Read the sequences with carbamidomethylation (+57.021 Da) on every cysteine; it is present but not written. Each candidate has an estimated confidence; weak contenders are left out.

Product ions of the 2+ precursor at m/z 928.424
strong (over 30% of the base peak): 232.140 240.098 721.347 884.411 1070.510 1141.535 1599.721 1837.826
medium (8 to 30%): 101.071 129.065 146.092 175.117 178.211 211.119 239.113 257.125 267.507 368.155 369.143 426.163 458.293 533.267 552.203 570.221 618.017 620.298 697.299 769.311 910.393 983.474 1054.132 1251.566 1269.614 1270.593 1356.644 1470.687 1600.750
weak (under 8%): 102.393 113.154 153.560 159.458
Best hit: QQEGGSQASVYTSATEGR (0.99)
Monoisotopic mass: 1854.8344 Da
Explained intensity: 69%
Cleavages seen: 13 of 17
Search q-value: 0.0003
Precursor neutral mass: 1854.833 Da
Peak labels:
- y_10, 1070.510
- y_8, 884.411
- y_11, 1141.535
- b_2-NH3, 240.098
- y_7, 721.347
- y_2, 232.140
- y_16, 1599.721
- y_9, 983.474
- y_15, 1470.687
- b_2-H2O, 239.113
- y_6, 620.298
- b_2, 257.125
- y_12, 1269.614
- y_13, 1356.644
- b_3-H2O, 368.155
- b_4-NH3, 426.163
- b_3-NH3, 369.143
- b_6-NH3, 570.221
- y_5, 533.267
- b_8-NH3, 769.311
- a_1, 101.071
- y_1, 175.117

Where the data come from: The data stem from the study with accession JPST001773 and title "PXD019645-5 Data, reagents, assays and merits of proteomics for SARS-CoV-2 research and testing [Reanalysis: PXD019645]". The proteins were cleaved with trypsin. Spectrometer: Orbitrap Fusion Lumos.